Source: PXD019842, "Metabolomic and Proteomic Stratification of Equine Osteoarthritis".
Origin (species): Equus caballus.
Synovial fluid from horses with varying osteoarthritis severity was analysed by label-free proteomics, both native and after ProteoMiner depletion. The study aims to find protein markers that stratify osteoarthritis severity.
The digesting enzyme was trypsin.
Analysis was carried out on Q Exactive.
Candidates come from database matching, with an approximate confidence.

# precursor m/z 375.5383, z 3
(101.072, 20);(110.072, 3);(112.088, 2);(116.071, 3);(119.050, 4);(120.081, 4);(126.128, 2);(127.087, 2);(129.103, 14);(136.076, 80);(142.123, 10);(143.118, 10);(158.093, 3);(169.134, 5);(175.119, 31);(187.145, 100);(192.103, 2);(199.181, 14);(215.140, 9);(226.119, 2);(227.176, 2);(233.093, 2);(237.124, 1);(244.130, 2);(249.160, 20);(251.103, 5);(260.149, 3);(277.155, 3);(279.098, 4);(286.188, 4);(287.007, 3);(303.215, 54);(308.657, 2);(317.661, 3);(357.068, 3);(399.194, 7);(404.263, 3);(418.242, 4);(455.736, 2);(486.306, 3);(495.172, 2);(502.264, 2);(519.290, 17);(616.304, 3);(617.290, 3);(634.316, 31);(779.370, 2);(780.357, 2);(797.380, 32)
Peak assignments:
y1	175.119
y2	303.215
y3	404.263
y4	519.290
y4^2	260.149
y5	634.316
y5^2	317.661
y6	797.380
y6^2	399.194
y7^2	455.736
b2	215.140
y1-NH3	158.093
y2-NH3	286.188
y4-NH3	502.264
y5-H2O	616.304
y5-NH3	617.290
y5-H2O^2	308.657
y6-H2O	779.370
y6-NH3	780.357
a2	187.145
int. LI-CO	199.181
int. LI	227.176
int. IY-CO	249.160
int. YD-CO	251.103
int. IY	277.155
int. YD	279.098
int. YDDT	495.172
Imm-R-NH3	112.088
Imm-Y	136.076
Sequences that fit:
1. TLIYDDTKR (confidence 99%)
Monoisotopic mass: 1123.5873 Da
Matched intensity: 82%
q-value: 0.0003
From protein: Immmunoglobulin lambda light chain variable region (IGL, A0A0A1E6K2)
Organism: Equus caballus
Order not fixed by the main ion series: T1-L2